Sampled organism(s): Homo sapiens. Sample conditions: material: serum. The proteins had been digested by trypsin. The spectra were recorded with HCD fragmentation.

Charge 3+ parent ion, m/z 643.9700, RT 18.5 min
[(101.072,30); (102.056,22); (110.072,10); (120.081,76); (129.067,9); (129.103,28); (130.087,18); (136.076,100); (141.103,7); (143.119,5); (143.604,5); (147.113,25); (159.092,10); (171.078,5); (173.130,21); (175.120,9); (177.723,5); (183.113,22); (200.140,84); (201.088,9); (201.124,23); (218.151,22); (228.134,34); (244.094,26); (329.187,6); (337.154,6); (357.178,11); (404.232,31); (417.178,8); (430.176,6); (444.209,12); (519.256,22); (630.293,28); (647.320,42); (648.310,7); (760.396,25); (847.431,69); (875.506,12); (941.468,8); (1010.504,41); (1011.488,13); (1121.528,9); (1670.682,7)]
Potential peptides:
  NLTDFAEQYSIQDWAK as its M+1 isotope (favoured)
  NLTDFAEQ[Deamidated]YSIQDWAK (outside chance)
The extra dalton could be deamidation or an isotope peak.
Taxon: Homo sapiens | Measured neutral mass: 1928.888 Da (M+1 peak)
Assignments (best match):
[(101.072,30) (Q immonium); (102.056,22) (E immonium); (110.072,10) (?); (120.081,76) (F immonium); (129.067,9) (?); (129.103,28) (y1-H2O); (130.087,18) (y1-NH3); (136.076,100) (Y immonium); (141.103,7) (?); (143.119,5) (?); (143.604,5) (?); (147.113,25) (y1); (159.092,10) (W immonium); (171.078,5) (?); (173.130,21) (?); (175.120,9) (?); (177.723,5) (?); (183.113,22) (?); (200.140,84) (a2); (201.088,9) (int AE); (201.124,23) (y2-NH3); (218.151,22) (y2); (228.134,34) (b2); (244.094,26) (int QD); (329.187,6) (b3); (337.154,6) (?); (357.178,11) (int IQD); (404.232,31) (y3); (417.178,8) (?); (430.176,6) (?); (444.209,12) (b4); (519.256,22) (y4); (630.293,28) (y5-NH3); (647.320,42) (y5); (648.310,7) (?); (760.396,25) (y6); (847.431,69) (y7); (875.506,12) (?); (941.468,8) (?); (1010.504,41) (y8); (1011.488,13) (?); (1121.528,9) (y9-NH3); (1670.682,7) (?)]